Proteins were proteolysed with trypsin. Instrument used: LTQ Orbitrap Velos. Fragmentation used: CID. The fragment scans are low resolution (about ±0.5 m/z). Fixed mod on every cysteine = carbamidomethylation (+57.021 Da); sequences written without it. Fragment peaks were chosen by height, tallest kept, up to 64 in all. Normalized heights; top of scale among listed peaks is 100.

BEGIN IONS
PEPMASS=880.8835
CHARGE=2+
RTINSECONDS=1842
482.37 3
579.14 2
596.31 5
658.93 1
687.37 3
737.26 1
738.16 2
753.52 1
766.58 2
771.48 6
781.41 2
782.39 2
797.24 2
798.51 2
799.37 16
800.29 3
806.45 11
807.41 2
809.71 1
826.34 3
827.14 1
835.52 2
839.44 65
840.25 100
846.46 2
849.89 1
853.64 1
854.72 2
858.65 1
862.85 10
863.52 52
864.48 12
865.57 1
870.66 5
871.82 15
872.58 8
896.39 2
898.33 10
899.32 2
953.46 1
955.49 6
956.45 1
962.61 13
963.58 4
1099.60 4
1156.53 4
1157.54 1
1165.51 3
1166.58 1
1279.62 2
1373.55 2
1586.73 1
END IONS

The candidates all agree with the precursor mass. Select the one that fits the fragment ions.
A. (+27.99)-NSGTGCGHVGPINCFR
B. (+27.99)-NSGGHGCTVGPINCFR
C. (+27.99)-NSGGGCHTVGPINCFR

A fits best. The matched b and y ions number 20 for A, 14 for B and 14 for C.

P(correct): 0.85
Peak identities:
  482.37 y3
  596.31 y4
  687.37 y12(2+)
  771.48 a8
  781.41 b8-H2O
  799.37 b8
  800.29 b8+i
  806.45 y6
  807.41 y6+i
  863.52 y7
  864.48 y7+i
  871.82 parent-H2O(2+)
  898.33 b9
  899.32 b9+i
  955.49 b10
  956.45 b10+i
  962.61 y8
  963.58 y8+i
  1099.60 y9
  1156.53 y10
  1157.54 y10+i
  1165.51 b12
  1166.58 b12+i